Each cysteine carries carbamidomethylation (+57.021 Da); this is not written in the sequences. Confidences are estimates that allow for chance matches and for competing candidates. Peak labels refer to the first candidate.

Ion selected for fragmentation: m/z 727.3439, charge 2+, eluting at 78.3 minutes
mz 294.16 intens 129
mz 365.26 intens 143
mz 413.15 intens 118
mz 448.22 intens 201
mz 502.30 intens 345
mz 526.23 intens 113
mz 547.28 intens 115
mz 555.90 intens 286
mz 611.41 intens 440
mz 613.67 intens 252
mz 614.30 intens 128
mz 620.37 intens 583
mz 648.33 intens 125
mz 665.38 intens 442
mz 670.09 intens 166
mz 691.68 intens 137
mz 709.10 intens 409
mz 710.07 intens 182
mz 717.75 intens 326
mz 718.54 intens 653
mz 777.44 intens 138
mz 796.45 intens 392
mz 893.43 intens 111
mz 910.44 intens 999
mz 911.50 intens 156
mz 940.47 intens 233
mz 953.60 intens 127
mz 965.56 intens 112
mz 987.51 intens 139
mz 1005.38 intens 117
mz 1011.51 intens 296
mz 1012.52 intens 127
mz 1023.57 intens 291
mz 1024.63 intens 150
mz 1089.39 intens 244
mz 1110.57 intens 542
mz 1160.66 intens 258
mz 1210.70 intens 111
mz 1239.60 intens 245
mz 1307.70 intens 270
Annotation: {"y2": 294.16, "y3": 365.26, "y4": 502.30, "y5": 665.38, "y6": 796.45, "y7": 910.44, "y8": 1023.57, "y9": 1110.57, "y9++": 555.90, "y10": 1239.60, "y10++": 620.37, "y11++": 670.09, "b9": 1089.39, "b10": 1160.66, "b11": 1307.70, "y5-NH3": 648.33, "y7-NH3": 893.43, "y10-H2O++": 611.41, "b4-H2O": 413.15, "b5-H2O": 526.23, "p-H2O++": 718.54, "y7 isotope": 911.50, "y8 isotope": 1024.63}
Match: DVESLNMYHAFK (confident)
Cleavages seen: 11 of 11
Protein match: Trehalose-6-phosphate hydrolase (treA, P39795)
Protein positions: 385-396
Protein's organism: Bacillus subtilis
Stretches of unproven order: none

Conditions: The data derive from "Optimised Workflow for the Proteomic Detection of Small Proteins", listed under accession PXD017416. The sample originates from Bacillus subtilis subsp. subtilis str. 168. Experimental condition: strain: 168 trp+; material: cells; extract: trypsin digest; method: LTQ Orbitrap Elite, CID. The digest was prepared with trypsin. Fragmentation | CID. Fragments were measured at unit resolution, so match them within 0.5 m/z.